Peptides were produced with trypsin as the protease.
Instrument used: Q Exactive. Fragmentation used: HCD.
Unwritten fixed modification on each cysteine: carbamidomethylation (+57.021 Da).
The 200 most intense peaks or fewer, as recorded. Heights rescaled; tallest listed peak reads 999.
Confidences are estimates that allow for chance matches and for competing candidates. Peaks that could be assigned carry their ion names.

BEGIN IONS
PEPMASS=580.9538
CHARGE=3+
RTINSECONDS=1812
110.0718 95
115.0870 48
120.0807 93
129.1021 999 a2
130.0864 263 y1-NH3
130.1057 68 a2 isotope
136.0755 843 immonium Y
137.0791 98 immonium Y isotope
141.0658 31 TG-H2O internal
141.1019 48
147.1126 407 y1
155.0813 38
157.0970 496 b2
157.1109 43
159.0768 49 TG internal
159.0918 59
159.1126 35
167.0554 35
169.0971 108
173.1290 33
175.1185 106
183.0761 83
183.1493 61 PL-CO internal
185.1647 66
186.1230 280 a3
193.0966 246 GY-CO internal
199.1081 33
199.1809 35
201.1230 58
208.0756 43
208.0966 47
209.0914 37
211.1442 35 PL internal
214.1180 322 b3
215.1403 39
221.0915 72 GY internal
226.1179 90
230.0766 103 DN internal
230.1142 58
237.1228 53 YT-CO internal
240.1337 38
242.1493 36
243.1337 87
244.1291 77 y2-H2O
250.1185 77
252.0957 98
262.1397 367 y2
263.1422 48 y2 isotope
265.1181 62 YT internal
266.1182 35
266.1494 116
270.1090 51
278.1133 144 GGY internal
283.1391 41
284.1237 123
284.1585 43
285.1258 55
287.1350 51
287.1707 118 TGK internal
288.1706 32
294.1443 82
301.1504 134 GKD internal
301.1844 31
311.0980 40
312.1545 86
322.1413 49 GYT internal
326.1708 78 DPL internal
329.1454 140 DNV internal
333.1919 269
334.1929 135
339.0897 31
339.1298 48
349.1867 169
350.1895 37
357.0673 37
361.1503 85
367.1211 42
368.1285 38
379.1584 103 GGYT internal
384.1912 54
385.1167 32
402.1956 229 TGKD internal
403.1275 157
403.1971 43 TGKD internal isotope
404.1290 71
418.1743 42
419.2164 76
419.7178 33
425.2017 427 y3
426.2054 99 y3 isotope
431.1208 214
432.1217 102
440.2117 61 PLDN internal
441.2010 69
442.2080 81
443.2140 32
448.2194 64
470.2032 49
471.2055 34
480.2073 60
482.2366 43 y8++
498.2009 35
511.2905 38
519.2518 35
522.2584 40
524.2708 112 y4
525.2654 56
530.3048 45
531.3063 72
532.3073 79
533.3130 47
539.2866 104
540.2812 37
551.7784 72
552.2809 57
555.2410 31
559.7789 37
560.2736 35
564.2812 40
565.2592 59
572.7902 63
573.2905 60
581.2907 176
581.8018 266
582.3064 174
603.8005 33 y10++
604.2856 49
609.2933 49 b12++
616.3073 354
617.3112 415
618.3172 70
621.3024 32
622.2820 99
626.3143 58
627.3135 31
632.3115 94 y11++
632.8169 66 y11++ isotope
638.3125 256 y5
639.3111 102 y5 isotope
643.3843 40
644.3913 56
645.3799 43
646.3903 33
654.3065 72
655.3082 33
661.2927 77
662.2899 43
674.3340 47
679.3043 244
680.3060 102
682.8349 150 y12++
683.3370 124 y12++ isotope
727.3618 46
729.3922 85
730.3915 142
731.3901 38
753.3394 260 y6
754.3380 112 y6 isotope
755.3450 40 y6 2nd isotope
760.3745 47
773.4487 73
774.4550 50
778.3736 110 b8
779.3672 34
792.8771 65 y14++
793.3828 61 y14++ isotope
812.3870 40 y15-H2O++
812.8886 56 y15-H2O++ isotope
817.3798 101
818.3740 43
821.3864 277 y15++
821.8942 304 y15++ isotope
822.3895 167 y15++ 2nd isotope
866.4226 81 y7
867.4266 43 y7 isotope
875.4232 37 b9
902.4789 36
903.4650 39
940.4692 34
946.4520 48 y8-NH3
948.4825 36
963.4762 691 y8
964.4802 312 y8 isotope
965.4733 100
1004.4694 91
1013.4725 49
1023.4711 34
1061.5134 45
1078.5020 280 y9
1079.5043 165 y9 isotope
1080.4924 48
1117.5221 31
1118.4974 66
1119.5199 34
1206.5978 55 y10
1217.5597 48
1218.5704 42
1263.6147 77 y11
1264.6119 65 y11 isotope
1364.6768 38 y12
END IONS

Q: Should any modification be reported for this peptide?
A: No, none to report.

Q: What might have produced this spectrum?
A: VGGYTGKDPLDNVYDK
Reliability: almost certain, 99%

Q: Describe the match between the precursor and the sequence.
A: The calculated value is m/z 580.9528, and the resulting error is +1.7 ppm.

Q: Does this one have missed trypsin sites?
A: Cleavage did not occur after K7; the total is 1.

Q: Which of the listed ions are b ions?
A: b2, b3, b8, b9 and b12.